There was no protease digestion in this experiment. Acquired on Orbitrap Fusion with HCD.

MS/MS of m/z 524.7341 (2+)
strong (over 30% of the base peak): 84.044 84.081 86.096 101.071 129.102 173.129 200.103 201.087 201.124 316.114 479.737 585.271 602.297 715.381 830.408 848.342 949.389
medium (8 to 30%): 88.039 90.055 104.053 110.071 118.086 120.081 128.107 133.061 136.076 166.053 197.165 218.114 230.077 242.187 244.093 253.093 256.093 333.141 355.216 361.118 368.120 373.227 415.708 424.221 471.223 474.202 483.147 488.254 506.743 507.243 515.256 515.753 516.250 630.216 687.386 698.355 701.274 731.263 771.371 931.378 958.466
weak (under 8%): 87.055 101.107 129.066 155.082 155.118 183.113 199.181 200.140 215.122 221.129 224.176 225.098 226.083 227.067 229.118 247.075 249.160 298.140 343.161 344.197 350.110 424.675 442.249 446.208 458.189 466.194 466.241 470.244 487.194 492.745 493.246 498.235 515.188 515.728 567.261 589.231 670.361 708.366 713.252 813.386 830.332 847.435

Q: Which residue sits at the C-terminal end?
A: Valine, written V.

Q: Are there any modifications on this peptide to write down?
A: Negative.

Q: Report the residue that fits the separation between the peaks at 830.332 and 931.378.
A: A gap of 101.046 fits threonine (T), residue mass 101.048.

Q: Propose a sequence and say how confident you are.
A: VTFDDHDTV (confidence 0.99)

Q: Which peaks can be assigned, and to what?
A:
ion	m/z
imm D	88.039
imm H	110.071
y1	118.086
imm F	120.081
a2	173.129
b2-H2O	183.113
b2	201.124
y7++	424.675
b8++	466.194
y4	471.223
prec-H2O++	515.728
y6	701.274
b7	830.332
y7	848.342
b8	931.378
y8	949.389
Looks chimeric with: KLMDNIDQA [z=2] - y1 90.055, y2 218.114, b2 242.187, y3 333.141, b3 373.227, b4 488.254, b5 602.297, b6 715.381, b7 830.408, b8 958.466